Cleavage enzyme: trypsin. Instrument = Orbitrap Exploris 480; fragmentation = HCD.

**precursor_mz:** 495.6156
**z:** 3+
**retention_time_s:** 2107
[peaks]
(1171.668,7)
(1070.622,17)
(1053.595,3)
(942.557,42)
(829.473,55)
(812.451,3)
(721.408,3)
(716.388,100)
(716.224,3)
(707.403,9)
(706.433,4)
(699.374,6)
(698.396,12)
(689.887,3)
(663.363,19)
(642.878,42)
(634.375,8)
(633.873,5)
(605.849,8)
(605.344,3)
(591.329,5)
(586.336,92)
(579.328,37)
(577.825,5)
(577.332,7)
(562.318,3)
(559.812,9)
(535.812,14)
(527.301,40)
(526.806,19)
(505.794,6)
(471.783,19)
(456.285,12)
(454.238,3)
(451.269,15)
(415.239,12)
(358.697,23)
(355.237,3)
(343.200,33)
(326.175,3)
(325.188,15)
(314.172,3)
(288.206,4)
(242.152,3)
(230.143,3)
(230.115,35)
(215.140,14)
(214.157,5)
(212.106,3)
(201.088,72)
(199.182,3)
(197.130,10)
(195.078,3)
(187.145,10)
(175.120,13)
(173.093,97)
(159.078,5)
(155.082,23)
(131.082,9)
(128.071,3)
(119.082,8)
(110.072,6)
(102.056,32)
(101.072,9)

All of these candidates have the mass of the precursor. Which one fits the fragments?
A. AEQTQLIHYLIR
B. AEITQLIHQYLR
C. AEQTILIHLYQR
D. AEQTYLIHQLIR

Result: B, AEITQLIHQYLR. The b and y ions that match come to 5 for A, 18 for B, 11 for C and 5 for D.

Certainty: 99%
Identified fragments: {"imm. Q": 101.072, "imm. E": 102.056, "imm. H": 110.072, "a2": 173.093, "y1": 175.120, "int. IT-CO": 187.145, "int. IT-H2O": 197.130, "b2": 201.088, "int. TQ-H2O": 212.106, "int. QL-CO": 214.157, "int. IT": 215.140, "int. TQ": 230.115, "int. QL": 242.152, "y2": 288.206, "b3": 314.172, "int. ITQ-H2O": 325.188, "int. ITQ": 343.200, "int. QLI": 355.237, "y5++": 358.697, "y6++": 415.239, "y3": 451.269, "int. ITQL": 456.285, "y7++": 471.783, "y8-NH3++": 527.301, "y8++": 535.812, "y9-H2O++": 577.332, "y9-NH3++": 577.825, "y4": 579.328, "y9++": 586.336, "y10-H2O++": 633.873, "y10-H2O++ iso1": 634.375, "y10++": 642.878, "y11-H2O++": 698.396, "y11++": 707.403, "y5": 716.388, "y6-NH3": 812.451, "y6": 829.473, "y7": 942.557, "y8-NH3": 1053.595, "y8": 1070.622, "y9": 1171.668}